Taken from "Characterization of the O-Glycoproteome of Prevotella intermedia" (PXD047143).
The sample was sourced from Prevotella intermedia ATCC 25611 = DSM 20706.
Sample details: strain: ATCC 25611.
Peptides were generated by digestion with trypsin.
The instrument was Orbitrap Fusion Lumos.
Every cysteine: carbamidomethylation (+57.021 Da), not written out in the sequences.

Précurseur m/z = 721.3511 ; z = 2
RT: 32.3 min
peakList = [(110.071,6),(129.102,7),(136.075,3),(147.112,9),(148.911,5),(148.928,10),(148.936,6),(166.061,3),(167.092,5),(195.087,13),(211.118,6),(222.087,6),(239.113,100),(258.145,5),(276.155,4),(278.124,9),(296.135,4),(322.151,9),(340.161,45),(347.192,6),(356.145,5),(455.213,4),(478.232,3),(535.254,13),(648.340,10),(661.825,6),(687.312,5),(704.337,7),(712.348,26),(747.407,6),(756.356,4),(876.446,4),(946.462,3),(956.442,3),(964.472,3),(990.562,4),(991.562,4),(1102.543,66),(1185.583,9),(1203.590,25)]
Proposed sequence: THTPEEVLGMAEK
Estimated probability: 0.99
Modifications: none
Molecular formula: C61H100N16O22S
Bond coverage: 10 of 12
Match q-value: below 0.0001
Neutral mass: 1440.688 Da
Residues whose order the peaks leave open: T1-H2, P4-E5
Ions assigned: 147.112 = y1; 276.155 = y2; 347.192 = y3; 478.232 = y4; 535.254 = y5; 648.340 = y6; 747.407 = y7; 876.446 = y8; 1102.543 = y10; 1203.590 = y11; 239.113 = b2; 340.161 = b3; 964.472 = b9; 129.102 = y1-H2O; 258.145 = y2-H2O; 1185.583 = y11-H2O; 661.825 = y12-H2O++; 322.151 = b3-H2O; 946.462 = b9-H2O; 211.118 = a2; 712.348 = precursor-H2O++; 356.145 = int PEE; 455.213 = int PEEV; 110.071 = immonium H